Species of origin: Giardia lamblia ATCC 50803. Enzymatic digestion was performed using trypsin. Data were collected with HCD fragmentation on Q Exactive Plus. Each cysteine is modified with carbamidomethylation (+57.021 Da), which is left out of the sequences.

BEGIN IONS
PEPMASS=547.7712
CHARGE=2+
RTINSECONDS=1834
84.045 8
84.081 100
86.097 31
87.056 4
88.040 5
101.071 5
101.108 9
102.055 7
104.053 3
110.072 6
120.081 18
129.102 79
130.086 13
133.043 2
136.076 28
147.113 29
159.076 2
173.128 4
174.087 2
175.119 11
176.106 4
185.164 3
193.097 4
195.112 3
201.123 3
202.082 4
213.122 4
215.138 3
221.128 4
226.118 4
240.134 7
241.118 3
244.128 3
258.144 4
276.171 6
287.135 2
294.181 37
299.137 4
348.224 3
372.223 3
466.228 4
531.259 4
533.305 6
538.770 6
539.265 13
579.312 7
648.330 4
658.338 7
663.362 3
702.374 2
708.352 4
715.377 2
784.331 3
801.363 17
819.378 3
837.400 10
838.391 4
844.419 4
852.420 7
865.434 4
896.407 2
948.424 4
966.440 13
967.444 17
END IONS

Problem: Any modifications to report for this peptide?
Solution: No, there is none to report.

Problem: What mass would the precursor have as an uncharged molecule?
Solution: The neutral mass is 1093.528 Da, from (m/z − 1.00728) × 2.

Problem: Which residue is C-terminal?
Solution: It is lysine (K).

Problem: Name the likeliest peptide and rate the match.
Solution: KEEELGDFK
Probability: 99%

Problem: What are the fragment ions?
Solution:
mz,ion
147.113,y1
294.181,y2
466.228,y4
579.312,y5
708.352,y6
837.400,y7
966.440,y8
258.144,b2
801.363,b7
948.424,b8
129.102,y1-H2O
130.086,y1-NH3
276.171,y2-H2O
819.378,y7-H2O
240.134,b2-H2O
241.118,b2-NH3
784.331,b7-NH3
101.108,a1
538.770,precursor-H2O²⁺
84.045,immonium E-H2O
84.081,immonium K-NH3
86.097,immonium L/I
88.040,immonium D
102.055,immonium E
120.081,immonium F

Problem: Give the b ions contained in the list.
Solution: b2, b7 and b8.

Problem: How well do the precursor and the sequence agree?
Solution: Taking 547.7719 as the calculated m/z, the error equals -1.2 ppm.

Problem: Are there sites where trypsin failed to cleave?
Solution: Yes; the enzyme missed 1, after K1.